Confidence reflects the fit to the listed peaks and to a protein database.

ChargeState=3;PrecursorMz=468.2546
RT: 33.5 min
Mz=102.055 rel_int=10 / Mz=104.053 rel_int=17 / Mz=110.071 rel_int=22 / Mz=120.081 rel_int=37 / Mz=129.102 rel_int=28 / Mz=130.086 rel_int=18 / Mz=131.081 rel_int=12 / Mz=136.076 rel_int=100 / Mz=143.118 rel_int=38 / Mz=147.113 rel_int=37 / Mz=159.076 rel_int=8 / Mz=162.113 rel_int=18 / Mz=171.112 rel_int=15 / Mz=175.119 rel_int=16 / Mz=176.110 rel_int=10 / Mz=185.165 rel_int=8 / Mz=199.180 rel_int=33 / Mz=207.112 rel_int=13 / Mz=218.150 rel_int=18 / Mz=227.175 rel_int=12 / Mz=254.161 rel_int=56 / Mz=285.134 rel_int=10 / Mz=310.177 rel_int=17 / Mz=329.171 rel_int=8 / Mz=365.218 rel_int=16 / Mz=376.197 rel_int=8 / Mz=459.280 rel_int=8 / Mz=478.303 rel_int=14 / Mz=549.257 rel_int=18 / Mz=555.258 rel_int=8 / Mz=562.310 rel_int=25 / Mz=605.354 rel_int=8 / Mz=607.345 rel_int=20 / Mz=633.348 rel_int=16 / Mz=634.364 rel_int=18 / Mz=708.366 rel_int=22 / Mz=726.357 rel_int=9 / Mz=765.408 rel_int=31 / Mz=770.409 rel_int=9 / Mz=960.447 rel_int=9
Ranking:
- RPPPNAYELFAK (confidence 0.99)
PTMs: none
Formula: C66H99N17O17
Monoisotopic mass: 1401.7405 Da
Error: +1.1 ppm
Backbone bonds with an ion: 9 of 11
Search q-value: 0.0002
Protein: Protein arginine N-methyltransferase 5 (PRMT5, O14744)
Position in protein: 291-302
Taxon: Homo sapiens
Order taken from the database: R1-P2, P4-N5
Ion assignments: immonium Y (136.08) | b2 (254.16) | immonium F (120.08) | y1 (147.11) | y1-H2O (129.10) | b5 (562.31) | y5 (607.35) | y1-NH3 (130.09) | y2 (218.15) | y3 (365.22) | b6 (633.35) | y4 (478.30) | immonium E (102.06) | b3(2+) (176.11) | y6 (770.41) | a6 (605.35)

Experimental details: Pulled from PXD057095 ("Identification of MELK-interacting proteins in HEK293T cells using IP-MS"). The sample under study is from Homo sapiens. Sample conditions: strain: HEK293T; material: cell lysate; extract: anti-FLAG immunoprecipitate, 3×FLAG peptide eluate; time: 48 h after transfection. enzyme=trypsin. Instrument: Q Exactive HF (fragmentation by HCD).